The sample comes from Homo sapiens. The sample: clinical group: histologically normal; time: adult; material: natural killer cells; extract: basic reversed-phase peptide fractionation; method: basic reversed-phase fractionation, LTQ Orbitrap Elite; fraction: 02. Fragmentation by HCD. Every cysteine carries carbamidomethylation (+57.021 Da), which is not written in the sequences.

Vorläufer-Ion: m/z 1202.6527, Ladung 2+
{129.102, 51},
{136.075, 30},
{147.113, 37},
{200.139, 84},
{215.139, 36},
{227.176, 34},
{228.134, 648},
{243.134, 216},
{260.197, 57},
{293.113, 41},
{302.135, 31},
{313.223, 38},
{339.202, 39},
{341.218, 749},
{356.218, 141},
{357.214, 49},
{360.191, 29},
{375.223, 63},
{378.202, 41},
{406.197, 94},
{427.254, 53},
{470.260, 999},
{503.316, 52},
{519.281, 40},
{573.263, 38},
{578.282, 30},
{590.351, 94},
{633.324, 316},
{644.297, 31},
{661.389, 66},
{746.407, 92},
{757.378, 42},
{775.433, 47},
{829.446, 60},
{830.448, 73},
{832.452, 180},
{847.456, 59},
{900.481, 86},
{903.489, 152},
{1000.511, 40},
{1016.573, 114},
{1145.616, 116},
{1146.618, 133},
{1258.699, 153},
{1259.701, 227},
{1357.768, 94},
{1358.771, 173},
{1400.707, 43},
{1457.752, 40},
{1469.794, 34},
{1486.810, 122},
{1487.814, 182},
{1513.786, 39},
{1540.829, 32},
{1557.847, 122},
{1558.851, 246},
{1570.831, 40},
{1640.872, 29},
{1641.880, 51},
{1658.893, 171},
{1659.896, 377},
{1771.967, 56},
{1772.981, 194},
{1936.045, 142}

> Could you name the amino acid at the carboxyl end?
K, that is, lysine.

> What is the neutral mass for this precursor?
2403.291 Da, calculated as (m/z − 1.00728) × 2.

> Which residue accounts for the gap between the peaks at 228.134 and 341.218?
The residue matching the gap of 113.084 is leucine or isoleucine (L/I), residue mass 113.084.

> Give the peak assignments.
147.113 (y1 +K), 260.197 (y2 +L), 375.223 (y3 +D), 503.316 (y4 +K), 590.351 (y5 +S), 661.389 (y6 +A), 775.433 (y7 +N), 832.452 (y8 +G), 903.489 (y9 +A), 1016.573 (y10 +L), 1145.616 (y11 +E), 1258.699 (y12 +L), 1357.768 (y13 +V), 1486.810 (y14 +E), 1557.847 (y15 +A), 1658.893 (y16 +T), 1771.967 (y17 +L), 228.134 (b2 +[Carbamyl]-AI), 341.218 (b3 +L), 470.260 (b4 +E), 633.324 (b5 +Y), 746.407 (b6 +L), 847.456 (b7 +T), 129.102 (y1-H2O), 357.214 (y3-H2O), 1469.794 (y14-NH3), 1540.829 (y15-NH3), 1640.872 (y16-H2O), 1641.880 (y16-NH3), 829.446 (b7-H2O), 900.481 (b8-H2O), 200.139 (a2), 313.223 (a3), 215.139 (LT internal), 227.176 (IL internal), 243.134 (LE internal), 293.113 (EY internal), 302.135 (TAE internal), 356.218 (ILE internal), 360.191 (YLT-H2O internal), 378.202 (YLT internal), 406.197 (LEY internal), 427.254 (LELA internal), 519.281 (ILEY internal), 136.075 (imm. Y), 1146.618 (y11 M+1), 1259.701 (y12 M+1), 1487.814 (y14 M+1)

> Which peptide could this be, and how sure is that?
1. [Carbamyl]-AILEYLTAEVLELAGNASKDLK | 0.99

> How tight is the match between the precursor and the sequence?
The deviation from the calculated m/z of 1202.6521 is +0.5 ppm.